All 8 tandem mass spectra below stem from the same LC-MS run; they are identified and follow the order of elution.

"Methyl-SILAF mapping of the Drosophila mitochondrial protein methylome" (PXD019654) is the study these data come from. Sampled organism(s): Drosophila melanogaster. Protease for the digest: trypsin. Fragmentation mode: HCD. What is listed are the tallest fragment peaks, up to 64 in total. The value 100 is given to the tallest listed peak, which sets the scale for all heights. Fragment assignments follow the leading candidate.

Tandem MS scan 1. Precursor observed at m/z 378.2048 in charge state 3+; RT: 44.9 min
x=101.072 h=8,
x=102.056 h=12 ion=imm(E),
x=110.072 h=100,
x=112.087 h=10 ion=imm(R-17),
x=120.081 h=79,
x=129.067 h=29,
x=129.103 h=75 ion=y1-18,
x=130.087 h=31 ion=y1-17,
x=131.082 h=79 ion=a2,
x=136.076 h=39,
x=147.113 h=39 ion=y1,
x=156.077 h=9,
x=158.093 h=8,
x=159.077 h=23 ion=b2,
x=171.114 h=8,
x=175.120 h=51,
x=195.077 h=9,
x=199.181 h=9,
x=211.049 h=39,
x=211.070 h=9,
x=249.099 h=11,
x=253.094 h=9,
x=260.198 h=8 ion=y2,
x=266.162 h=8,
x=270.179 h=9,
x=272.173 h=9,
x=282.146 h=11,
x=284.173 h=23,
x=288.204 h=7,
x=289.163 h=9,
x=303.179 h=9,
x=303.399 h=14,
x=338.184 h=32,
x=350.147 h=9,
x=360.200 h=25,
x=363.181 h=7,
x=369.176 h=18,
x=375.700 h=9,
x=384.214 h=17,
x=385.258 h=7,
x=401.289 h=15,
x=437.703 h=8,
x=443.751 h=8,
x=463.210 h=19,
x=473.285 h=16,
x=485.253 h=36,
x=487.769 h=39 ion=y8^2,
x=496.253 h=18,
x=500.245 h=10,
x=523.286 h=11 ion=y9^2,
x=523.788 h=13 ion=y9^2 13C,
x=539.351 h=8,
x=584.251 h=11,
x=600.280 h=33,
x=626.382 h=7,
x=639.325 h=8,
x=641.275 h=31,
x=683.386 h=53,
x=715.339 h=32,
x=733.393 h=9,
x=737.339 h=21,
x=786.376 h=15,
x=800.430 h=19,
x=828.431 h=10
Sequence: SAVRDETNLK
Chance of being right: 0.90
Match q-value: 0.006 | Order not shown by the fragments: V3-N8

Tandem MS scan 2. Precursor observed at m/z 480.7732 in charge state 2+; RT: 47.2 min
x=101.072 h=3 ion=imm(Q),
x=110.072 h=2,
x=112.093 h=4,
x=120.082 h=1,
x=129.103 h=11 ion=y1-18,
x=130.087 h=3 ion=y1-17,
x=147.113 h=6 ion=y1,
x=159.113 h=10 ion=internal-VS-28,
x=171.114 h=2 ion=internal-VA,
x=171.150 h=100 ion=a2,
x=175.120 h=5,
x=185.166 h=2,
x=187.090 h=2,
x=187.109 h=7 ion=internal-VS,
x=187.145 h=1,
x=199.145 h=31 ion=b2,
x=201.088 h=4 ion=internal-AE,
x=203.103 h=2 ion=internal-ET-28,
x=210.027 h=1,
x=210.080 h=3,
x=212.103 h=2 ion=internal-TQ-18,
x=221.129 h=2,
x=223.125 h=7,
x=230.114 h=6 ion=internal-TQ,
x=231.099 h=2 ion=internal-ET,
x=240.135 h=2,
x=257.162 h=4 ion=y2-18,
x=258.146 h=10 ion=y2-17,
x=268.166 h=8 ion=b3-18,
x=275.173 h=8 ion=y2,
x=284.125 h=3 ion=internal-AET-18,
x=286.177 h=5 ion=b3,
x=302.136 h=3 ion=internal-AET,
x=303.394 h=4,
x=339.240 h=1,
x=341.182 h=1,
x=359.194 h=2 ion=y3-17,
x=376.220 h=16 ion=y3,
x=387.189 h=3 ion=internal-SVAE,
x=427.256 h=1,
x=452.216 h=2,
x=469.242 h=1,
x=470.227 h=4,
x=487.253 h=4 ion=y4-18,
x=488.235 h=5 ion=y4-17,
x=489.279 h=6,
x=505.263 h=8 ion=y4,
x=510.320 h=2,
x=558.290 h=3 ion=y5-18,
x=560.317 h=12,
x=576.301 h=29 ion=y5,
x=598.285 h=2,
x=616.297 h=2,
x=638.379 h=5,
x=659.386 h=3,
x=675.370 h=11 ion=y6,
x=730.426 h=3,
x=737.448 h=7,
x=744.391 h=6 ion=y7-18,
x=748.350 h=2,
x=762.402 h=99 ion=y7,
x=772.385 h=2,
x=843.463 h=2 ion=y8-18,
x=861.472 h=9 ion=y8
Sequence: VVSVAETQK
Chance of being right: 0.99
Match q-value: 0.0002 | From protein: RH04289p (SdhC, Q8MYW1) | Protein's organism: Drosophila melanogaster | Order not shown by the fragments: none
Apparently also in the isolation window: RNKTPNAVAGAVSR (3+, m/z 480.94): y1 175.12, y5 489.28, y6 560.32, y7 659.39, y8 730.43

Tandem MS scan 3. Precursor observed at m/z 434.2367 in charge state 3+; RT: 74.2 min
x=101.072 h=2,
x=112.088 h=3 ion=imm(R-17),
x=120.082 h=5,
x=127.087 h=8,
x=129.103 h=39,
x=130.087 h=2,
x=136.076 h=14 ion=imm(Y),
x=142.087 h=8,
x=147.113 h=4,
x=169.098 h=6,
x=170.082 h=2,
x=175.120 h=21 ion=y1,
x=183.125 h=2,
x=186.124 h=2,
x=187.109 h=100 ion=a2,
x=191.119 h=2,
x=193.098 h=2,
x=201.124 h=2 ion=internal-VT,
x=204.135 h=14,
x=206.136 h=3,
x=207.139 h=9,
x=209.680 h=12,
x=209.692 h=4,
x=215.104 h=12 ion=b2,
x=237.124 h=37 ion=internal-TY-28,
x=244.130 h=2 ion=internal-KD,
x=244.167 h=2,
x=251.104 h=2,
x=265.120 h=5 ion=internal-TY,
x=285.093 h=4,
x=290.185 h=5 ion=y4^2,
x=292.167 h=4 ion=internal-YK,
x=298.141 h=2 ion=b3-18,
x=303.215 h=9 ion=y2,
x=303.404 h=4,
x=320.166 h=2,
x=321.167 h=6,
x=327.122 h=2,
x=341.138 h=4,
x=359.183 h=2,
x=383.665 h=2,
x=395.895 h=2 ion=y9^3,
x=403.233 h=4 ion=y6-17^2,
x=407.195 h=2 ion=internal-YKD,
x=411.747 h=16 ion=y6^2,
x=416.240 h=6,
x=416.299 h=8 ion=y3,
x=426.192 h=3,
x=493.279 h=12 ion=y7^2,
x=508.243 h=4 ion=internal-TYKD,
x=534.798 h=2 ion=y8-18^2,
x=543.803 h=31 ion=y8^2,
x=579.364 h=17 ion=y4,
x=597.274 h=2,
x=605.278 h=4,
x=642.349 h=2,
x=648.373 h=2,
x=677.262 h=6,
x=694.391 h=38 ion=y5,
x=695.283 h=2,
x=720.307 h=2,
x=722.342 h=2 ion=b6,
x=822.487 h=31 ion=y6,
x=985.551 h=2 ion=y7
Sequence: DVTYKDYLKR
Chance of being right: 0.99
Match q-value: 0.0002 | From protein: Acyl-coenzyme A oxidase (Acox3, B7Z028) | Protein's organism: Drosophila melanogaster | Order not shown by the fragments: none

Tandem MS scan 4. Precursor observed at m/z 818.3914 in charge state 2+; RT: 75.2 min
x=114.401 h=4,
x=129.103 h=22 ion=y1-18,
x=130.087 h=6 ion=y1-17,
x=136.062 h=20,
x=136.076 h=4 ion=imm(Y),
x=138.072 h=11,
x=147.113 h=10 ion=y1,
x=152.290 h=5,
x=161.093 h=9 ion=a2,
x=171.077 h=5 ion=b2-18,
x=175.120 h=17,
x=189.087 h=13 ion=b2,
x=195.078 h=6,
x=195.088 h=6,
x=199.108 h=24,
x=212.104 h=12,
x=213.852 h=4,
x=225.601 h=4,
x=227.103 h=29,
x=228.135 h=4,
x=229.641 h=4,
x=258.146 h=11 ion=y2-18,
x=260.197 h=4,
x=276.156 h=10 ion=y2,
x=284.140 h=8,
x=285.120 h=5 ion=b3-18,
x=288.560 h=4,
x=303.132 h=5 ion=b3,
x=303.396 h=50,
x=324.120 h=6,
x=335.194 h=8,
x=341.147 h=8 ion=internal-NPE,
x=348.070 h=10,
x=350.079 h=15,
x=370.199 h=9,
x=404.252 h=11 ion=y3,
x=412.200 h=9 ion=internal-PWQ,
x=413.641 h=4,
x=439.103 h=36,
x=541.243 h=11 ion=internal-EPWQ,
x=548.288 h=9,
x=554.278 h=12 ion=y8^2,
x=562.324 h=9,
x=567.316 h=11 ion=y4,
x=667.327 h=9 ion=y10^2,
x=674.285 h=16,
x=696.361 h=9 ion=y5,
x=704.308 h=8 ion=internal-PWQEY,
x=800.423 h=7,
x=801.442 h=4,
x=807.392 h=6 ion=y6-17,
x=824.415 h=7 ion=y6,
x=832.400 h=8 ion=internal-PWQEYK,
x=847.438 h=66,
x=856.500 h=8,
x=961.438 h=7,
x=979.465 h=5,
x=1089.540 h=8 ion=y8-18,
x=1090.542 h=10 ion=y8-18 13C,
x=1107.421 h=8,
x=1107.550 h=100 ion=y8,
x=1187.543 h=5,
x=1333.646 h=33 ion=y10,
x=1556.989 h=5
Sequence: TSNPEPWQEYKEK
Chance of being right: 0.99
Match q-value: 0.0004 | From protein: GEO09626p1 (ND-MLRQ, Q8SYJ2) | Protein's organism: Drosophila melanogaster | Order not shown by the fragments: T1-S2, P4-E5, P6-W7

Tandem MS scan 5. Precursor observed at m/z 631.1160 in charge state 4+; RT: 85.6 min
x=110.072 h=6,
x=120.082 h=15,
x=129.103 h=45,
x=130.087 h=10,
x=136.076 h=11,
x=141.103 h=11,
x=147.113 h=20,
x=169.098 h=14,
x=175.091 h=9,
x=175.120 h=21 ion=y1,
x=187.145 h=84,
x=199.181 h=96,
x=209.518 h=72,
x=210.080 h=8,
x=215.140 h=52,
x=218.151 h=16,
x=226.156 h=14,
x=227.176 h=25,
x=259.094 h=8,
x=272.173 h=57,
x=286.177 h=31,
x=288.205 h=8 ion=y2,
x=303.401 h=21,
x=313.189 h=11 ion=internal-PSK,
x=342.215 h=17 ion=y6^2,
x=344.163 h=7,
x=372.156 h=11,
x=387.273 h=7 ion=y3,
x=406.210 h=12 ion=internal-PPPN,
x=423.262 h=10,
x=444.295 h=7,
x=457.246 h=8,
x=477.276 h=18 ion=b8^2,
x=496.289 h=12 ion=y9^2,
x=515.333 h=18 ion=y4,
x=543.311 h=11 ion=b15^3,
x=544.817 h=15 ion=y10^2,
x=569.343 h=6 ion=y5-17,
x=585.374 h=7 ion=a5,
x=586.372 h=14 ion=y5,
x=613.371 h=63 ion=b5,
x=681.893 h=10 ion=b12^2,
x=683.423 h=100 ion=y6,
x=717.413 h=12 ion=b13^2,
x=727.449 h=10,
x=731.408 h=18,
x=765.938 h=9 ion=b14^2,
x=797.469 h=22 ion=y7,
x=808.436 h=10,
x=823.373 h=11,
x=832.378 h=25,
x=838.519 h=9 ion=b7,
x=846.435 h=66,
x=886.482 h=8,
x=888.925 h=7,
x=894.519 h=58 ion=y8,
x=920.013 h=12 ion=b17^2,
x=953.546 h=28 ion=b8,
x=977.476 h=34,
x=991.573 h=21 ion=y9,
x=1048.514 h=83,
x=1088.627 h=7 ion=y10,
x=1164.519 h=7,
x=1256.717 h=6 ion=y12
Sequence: LRITEPKDPSKPAPPPNPAQVLR
Chance of being right: 0.99
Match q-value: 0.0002 | Order not shown by the fragments: L1-E5, P6-K7, P9-K11

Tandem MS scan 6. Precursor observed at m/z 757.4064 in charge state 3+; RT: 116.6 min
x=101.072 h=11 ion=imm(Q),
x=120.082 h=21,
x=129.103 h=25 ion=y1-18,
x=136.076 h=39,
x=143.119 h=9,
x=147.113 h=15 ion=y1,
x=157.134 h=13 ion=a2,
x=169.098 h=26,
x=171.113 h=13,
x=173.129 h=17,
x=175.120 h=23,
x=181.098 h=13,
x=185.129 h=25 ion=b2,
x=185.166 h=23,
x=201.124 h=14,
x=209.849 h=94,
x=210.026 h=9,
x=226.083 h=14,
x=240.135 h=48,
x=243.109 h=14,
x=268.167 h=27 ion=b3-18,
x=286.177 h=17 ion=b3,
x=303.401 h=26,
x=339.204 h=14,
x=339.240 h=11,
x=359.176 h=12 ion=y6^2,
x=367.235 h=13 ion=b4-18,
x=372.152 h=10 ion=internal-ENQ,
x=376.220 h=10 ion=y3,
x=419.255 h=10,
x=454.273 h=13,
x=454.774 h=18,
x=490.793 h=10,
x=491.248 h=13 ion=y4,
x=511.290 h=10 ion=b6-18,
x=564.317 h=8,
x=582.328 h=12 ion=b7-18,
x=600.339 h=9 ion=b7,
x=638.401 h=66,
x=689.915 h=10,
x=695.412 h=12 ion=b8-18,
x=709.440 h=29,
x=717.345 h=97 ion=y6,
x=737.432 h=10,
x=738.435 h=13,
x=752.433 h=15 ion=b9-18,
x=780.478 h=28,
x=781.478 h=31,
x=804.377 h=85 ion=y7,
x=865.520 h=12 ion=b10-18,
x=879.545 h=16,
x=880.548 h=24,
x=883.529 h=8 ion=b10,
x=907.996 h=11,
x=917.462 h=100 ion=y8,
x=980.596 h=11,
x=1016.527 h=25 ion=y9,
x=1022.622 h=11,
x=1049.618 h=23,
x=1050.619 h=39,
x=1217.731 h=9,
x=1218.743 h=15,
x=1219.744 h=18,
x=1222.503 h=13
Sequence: LATVGSALGIENQVLSPEDTQK
Chance of being right: 0.99
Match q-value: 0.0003 | Order not shown by the fragments: L1-A2, V4-A7, L8-I10, E11-Q13, P17-E18, T20-Q21
Apparently also in the isolation window: REPLVAAVAAAPAAVVAAPAPVVR (3+, m/z 756.12): y1 175.12, y6 638.40, y7 709.44, b7 737.43, y8 780.48, y9 879.55, b11 1049.62

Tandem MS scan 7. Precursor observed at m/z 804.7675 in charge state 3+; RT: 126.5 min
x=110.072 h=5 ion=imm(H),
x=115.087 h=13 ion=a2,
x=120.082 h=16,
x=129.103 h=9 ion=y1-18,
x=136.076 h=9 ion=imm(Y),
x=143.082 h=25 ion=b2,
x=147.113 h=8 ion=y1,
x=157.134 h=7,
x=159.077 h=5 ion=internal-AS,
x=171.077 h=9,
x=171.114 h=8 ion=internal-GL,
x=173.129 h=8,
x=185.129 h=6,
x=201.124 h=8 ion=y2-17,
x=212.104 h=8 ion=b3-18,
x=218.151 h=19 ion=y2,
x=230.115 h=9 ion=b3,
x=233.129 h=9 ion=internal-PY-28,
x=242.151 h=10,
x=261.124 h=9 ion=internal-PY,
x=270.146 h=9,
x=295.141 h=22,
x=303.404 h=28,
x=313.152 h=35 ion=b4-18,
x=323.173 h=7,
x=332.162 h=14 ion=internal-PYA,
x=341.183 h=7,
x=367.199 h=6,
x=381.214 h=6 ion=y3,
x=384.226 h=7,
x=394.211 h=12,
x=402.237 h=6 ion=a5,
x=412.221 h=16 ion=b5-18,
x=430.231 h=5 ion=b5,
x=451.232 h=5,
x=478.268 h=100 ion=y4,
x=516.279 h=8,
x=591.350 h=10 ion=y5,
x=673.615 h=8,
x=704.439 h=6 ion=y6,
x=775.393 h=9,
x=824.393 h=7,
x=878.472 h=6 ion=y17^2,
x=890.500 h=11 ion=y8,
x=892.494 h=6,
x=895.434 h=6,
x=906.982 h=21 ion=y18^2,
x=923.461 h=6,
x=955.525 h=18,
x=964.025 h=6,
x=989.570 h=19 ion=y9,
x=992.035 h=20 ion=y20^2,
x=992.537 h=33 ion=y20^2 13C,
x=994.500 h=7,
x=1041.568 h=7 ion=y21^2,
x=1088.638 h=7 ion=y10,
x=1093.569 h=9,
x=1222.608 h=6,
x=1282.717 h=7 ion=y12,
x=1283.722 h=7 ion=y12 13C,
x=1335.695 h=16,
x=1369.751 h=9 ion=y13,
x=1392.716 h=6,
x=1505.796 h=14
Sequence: AASTVGLGGTDLSGHVVGELLPYAK
Chance of being right: 0.99
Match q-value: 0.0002 | Order not shown by the fragments: G6-L7, G9-L12, G14-H15, G18-E19

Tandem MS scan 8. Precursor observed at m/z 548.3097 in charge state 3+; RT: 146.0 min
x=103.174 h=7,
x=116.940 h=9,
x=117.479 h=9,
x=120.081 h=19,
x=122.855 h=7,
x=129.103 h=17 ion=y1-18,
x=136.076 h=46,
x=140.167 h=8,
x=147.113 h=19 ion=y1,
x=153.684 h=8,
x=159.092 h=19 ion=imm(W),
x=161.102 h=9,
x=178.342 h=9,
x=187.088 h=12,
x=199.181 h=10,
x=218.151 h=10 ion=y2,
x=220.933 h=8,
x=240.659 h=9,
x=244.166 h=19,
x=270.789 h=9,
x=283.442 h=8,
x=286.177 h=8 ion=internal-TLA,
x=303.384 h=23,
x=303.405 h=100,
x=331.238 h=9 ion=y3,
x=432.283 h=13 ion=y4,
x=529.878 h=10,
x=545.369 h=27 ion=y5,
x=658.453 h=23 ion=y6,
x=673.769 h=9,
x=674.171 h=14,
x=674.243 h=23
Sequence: INDEVWDLLLTLAK
Chance of being right: 0.90
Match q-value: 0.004 | From protein: Glucose-6-phosphate isomerase (Pgi, P52029) | Protein's organism: Drosophila melanogaster | Order not shown by the fragments: I1-L8